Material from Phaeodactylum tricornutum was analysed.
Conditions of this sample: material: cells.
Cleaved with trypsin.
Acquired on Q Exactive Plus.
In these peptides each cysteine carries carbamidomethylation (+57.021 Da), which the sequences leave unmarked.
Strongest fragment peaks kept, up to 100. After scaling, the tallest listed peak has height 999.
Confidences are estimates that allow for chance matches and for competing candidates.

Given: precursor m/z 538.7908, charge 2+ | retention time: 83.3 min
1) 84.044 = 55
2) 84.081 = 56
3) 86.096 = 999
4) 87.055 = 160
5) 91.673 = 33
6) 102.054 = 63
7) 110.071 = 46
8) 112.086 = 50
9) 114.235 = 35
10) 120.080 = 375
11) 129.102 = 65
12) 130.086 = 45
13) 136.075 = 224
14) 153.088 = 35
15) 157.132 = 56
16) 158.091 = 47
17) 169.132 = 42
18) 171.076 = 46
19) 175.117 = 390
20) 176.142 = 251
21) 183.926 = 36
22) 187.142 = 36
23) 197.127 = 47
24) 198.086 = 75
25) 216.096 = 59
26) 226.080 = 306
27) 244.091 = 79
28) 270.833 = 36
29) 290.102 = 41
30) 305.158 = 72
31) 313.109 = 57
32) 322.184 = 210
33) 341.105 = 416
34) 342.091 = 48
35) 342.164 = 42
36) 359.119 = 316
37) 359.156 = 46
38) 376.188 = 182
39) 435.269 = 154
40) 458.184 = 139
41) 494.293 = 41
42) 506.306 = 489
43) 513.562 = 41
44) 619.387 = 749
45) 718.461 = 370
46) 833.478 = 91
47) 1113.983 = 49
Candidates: {"(+27.99)-NTDVLALFR": "good, 90%"}
Modifications: formylation on the N-terminus; Monoisotopic mass: 1075.5662 Da; Precursor mass error: +0.8 ppm; Explained intensity: 76%; Cleavages seen: 7 of 8; Taxon: Phaeodactylum tricornutum; Order not shown by the fragments: N1-T2
Peaks accounted for: 86.096 imm(L/I); 87.055 imm(N); 112.086 imm(R-NH3); 120.080 imm(F); 158.091 y1-NH3; 175.117 y1; 216.096 a2; 226.080 b2-H2O; 244.091 b2; 305.158 y2-NH3; 322.184 y2; 341.105 b3-H2O; 342.091 b3-NH3; 359.119 b3; 435.269 y3; 458.184 b4; 506.306 y4; 619.387 y5; 718.461 y6; 833.478 y7